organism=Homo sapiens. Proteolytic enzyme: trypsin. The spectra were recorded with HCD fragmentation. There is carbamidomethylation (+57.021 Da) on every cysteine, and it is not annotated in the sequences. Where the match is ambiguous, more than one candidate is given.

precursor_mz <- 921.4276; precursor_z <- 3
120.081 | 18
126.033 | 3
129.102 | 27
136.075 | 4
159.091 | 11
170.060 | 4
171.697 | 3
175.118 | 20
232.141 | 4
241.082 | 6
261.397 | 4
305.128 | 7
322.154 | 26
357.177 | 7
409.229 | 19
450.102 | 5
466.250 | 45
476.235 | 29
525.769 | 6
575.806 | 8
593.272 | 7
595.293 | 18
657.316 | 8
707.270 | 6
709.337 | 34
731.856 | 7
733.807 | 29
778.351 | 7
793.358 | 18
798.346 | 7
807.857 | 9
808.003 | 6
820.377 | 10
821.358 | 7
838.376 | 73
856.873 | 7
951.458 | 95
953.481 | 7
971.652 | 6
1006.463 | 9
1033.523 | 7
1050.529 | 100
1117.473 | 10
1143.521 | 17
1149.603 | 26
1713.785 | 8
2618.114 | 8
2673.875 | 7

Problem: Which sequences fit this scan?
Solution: WYKDGQEVEESDFVVLENEGPHR (confident, 99%)

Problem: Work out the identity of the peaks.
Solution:
120.081: immonium F
136.075: immonium Y
159.091: immonium W
175.118: y1
322.154: a2
357.177: internal QEV
409.229: y3
466.250: y4
476.235: y8^2
525.769: y9^2
593.272: b4
595.293: y5
709.337: y6
733.807: b12^2
778.351: b6
820.377: y7-H2O
821.358: y7-NH3
838.376: y7
856.873: b14^2
951.458: y8
1006.463: b8
1050.529: y9
1149.603: y10